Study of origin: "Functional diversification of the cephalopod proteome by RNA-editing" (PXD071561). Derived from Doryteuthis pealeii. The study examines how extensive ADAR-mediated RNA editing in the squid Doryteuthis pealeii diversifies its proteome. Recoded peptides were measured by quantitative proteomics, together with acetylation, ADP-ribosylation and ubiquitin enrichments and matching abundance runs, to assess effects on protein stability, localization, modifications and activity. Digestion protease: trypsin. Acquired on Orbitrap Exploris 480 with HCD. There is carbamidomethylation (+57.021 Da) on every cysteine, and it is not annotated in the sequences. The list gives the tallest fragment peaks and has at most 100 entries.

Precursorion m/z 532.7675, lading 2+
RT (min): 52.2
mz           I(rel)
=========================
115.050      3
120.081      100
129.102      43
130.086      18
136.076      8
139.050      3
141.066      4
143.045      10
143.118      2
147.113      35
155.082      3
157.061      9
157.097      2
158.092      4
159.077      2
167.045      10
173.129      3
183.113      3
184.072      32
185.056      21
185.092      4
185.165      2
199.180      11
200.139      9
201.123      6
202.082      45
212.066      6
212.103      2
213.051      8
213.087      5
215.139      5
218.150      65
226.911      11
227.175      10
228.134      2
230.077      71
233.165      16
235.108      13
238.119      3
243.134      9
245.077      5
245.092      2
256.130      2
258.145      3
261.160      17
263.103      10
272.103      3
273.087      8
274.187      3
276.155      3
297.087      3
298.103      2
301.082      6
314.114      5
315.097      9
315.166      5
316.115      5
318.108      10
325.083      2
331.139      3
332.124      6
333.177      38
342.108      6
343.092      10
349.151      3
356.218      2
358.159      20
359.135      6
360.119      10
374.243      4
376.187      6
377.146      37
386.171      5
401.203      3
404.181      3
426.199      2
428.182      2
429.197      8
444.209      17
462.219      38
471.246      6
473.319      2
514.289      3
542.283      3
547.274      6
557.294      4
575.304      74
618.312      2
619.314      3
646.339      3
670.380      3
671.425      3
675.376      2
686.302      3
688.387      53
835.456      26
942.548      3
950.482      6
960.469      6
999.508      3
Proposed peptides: {"NDFLLEDAK": "99%"}
Mods: none; Molecular formula: C47H73N11O17; Mass error: +1.7 ppm; Matched intensity: 75%; Bonds covered: 8 of 8; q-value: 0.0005; Protein match: Non-muscle myosin II heavy chain (Q8SWQ7); Protein positions: 308-316; Observed mass: 1063.520 Da; Order not fixed by the main ion series: none
Peak assignments:
imm F: 120.081
y5: 575.304
b2: 230.077
y2: 218.150
y6: 688.387
a2: 202.082
y1-18: 129.102
y3: 333.177
y4: 462.219
b3: 377.146
y1: 147.113
y7: 835.456
internal LED: 358.159
y1-17: 130.086
internal FL: 261.160
y4-18: 444.209
internal FL-28: 233.165
internal DF-28: 235.108
internal LL-28: 199.180
internal LL: 227.175
b3-17: 360.119
internal DF: 263.103
y2-18: 200.139
internal LE: 243.134
b2-17: 213.051
internal LEDA: 429.197
internal DFL: 376.187
y8: 950.482
b3-18: 359.135
y2-17: 201.123
b2-18: 212.066
internal LLED: 471.246
internal EDA: 316.115
internal ED: 245.077
internal LE-28: 215.139
y3-18: 315.166
internal FLL: 374.243
y5-18: 557.294
a3: 349.151
y6-18: 670.380
internal EDA-18: 298.103
internal LLE: 356.218